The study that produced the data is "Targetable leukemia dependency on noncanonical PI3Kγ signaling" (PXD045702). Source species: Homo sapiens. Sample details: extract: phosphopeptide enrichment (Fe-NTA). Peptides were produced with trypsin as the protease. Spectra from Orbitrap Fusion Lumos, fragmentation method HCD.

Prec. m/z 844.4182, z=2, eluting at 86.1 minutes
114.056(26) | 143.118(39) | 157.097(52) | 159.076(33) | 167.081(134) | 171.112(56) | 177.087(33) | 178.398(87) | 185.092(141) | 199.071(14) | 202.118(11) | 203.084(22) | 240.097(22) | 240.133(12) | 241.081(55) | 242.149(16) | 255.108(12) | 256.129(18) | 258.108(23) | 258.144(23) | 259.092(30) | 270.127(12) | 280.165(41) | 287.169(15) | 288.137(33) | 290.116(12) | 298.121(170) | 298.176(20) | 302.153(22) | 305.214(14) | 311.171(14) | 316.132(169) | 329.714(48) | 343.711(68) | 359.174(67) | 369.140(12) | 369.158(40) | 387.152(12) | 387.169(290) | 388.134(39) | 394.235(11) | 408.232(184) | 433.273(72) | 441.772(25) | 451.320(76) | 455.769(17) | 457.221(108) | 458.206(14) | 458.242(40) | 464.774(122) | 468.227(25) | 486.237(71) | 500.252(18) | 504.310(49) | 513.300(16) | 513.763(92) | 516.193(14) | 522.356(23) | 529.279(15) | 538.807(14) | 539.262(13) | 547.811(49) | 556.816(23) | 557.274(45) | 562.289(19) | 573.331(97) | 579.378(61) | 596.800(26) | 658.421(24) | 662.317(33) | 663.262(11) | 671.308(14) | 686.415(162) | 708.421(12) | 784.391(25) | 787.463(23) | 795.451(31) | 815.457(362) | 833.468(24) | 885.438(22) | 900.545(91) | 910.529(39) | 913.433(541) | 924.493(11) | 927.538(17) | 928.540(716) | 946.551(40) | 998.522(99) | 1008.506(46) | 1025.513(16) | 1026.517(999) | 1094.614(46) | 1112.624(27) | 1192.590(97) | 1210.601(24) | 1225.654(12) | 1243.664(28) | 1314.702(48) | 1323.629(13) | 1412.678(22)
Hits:
1. [TMTpro]-QAS[Phospho]IELPSMAVAS | 99%
PTMs: a TMTpro tag on the N-terminus and phosphorylation on S3; Explained intensity: 70%; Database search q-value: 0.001; Precursor neutral mass: 1686.822 Da; Order not fixed by the main ion series: P7-S8, M9-A10, A12-S13
Peaks accounted for: 1026.517 -> b(6); 928.540 -> b(6)-H3PO4; 913.433 -> b(5); 815.457 -> b(5)-H3PO4; 387.169 -> internal PSMA; 298.121 -> internal PSM-H2O; 316.132 -> internal PSM; 686.415 -> b(4)-H3PO4; 185.092 -> internal PS; 167.081 -> internal PS-H2O; 998.522 -> a(6); 1192.590 -> b(8)-H2O; 573.331 -> b(3)-H3PO4; 433.273 -> b(1); 486.237 -> internal PSMAV; 171.112 -> internal AV; 157.097 -> internal PS-CO; 504.310 -> b(2); 1314.702 -> b(10)-H3PO4; 1008.506 -> b(6)-H2O; 557.274 -> internal PSMAVA; 280.165 -> internal LPS-H2O; 143.118 -> internal AV-CO; 662.317 -> y(7); 177.087 -> y(2); 159.076 -> y(2)-H2O; 1243.664 -> b(9)-H3PO4; 1112.624 -> b(8)-H3PO4; 784.391 -> b(4); 1210.601 -> b(8); 258.144 -> y(3)-H2O; 1412.678 -> b(10); 885.438 -> a(5); 203.084 -> internal MA; 302.153 -> internal MAV; 298.176 -> internal LPS; 242.149 -> internal AVA; 305.214 -> cleaved tag; 671.308 -> b(3); 1323.629 -> b(9)-H2O; 290.116 -> internal SMA